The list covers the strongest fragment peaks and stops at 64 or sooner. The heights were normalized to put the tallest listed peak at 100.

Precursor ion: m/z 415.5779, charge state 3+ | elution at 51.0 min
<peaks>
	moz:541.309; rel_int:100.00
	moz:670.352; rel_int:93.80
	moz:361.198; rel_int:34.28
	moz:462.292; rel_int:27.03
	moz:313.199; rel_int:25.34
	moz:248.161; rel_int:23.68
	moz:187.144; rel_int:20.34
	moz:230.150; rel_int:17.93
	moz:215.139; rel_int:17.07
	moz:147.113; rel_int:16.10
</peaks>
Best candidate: [+57.0215]-RVLDELTLTK, 70%; else something else, 30%
What each peak is:
y1+ 147.113
internal LT-CO 187.144
internal LT 215.139
y2-H2O+ 230.150
y2+ 248.161
b2+ 313.199
y4+ 462.292
b4+ 541.309
b5+ 670.352

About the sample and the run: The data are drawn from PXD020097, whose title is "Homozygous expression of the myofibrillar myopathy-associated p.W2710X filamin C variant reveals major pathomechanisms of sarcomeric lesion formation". Species of origin: Mus musculus. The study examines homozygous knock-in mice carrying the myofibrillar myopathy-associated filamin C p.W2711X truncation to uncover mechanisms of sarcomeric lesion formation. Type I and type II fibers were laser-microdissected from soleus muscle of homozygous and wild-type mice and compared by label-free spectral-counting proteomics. Experimental condition: material: soleus muscle fiber sarcoplasm, laser-microdissected; extract: tryptic digest. Protein cleavage by trypsin. Measured on Q Exactive.